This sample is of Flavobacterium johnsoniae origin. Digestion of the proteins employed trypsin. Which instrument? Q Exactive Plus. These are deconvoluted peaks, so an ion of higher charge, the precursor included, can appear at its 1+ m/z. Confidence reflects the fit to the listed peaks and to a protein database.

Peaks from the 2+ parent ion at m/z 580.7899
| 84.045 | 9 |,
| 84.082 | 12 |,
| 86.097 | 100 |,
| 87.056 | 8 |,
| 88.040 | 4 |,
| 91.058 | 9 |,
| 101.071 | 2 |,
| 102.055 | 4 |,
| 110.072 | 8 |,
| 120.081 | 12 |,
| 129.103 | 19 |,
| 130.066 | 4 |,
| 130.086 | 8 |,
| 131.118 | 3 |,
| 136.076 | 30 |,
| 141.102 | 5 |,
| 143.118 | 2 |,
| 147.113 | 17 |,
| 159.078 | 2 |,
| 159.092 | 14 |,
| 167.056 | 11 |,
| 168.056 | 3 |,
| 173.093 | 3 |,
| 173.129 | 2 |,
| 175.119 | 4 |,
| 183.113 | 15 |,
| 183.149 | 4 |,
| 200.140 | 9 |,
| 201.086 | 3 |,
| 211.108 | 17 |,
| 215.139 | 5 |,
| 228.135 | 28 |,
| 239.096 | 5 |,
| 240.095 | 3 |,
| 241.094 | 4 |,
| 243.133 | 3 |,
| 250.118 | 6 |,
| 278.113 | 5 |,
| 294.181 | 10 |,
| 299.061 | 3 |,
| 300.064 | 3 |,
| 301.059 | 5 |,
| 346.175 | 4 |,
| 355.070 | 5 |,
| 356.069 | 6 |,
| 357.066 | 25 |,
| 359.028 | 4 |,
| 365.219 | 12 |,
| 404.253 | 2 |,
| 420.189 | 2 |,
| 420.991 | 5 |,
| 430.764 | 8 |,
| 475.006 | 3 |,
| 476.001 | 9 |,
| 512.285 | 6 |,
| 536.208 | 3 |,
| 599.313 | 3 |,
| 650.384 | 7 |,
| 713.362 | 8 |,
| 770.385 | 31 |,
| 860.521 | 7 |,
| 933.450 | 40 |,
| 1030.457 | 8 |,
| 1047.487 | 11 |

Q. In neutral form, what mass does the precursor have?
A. It is 1159.565 Da, since (m/z − 1.00728) × 2 gives that value.

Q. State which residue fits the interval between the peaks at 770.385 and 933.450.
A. It works out to 163.065, which fits tyrosine (Y) (residue mass 163.063).

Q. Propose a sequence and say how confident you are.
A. LNYGNSFAFK
Confidence: very high
Lower-ranked matches: -

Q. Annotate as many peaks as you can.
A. imm K-NH3 at 84.08; imm L/I at 86.10; imm N at 87.06; imm F at 120.08; y1-H2O at 129.10; y1-NH3 at 130.09; imm Y at 136.08; y1 at 147.11; a2 at 200.14; b2-NH3 at 211.11; b2 at 228.14; internal NY-CO at 250.12; internal NY at 278.11; y2 at 294.18; y3 at 365.22; internal NSFA at 420.19; y4 at 512.29; y6 at 713.36; y7 at 770.39; y8 at 933.45; y9-NH3 at 1030.46; y9 at 1047.49

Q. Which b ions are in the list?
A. b2.

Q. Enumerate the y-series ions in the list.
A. y1, y2, y3, y4, y6, y7, y8 and y9.